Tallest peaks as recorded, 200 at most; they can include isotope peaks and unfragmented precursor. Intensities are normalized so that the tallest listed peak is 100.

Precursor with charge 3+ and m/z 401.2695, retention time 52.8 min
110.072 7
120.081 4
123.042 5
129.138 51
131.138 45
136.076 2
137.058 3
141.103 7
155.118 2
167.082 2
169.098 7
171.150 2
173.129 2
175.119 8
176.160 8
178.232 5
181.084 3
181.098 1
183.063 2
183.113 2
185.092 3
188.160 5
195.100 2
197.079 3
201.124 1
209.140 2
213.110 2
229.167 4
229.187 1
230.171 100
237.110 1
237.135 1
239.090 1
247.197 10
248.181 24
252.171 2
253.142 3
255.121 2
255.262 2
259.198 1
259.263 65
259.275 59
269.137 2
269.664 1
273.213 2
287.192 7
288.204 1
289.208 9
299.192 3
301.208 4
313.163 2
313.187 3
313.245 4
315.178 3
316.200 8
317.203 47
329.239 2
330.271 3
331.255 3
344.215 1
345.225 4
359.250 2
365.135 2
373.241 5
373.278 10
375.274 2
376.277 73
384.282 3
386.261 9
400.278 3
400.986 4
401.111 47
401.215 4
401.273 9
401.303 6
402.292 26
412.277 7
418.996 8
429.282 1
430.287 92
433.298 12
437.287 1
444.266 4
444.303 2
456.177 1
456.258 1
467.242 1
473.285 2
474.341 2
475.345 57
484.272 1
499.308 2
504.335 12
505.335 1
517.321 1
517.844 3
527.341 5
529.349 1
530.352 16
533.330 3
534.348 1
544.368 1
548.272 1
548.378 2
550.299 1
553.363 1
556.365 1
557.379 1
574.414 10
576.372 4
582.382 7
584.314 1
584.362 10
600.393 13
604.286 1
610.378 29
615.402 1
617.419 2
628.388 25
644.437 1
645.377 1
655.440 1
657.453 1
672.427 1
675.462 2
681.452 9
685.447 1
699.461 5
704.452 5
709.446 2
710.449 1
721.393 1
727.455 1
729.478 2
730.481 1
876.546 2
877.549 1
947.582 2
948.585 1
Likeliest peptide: (+229.16)-SLPTVVK(+229.16)
Confidence in the match: firm
Calculated mass: 1200.7848 Da
Error: +1.6 ppm
From protein: UPF0354 protein YtpQ (ytpQ, O34496)
Protein positions: 158-164
Measured neutral mass: 1200.787 Da
Peak annotations:
m/z 230.171: whole tag
m/z 430.287: b2
m/z 376.277: y1
m/z 475.345: y2
m/z 129.138: reporter ion
m/z 317.203: b1
m/z 131.138: reporter ion
m/z 610.378: b4-H2O
m/z 628.388: b4
m/z 600.393: a4
m/z 574.414: y3
m/z 289.208: a1
m/z 401.273: precursor(3+)
m/z 412.277: b2-H2O
m/z 527.341: b3
m/z 699.461: a5
m/z 359.250: y1-NH3
m/z 675.462: y4
m/z 709.446: b5-H2O
m/z 727.455: b5
m/z 657.453: y4-H2O
m/z 710.449: b5-H2O isotope

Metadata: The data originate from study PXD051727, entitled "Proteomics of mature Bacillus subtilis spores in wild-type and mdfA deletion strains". The origin of the sample is Bacillus subtilis PY79. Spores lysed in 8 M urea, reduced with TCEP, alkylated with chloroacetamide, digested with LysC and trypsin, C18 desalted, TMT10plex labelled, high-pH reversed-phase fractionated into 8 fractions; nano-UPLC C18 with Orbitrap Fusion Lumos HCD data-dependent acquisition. Conditions of this sample: strain: PY79; material: mature spores; extract: high pH reversed-phase peptide fraction; fraction: 6. Protein digestion was performed with trypsin.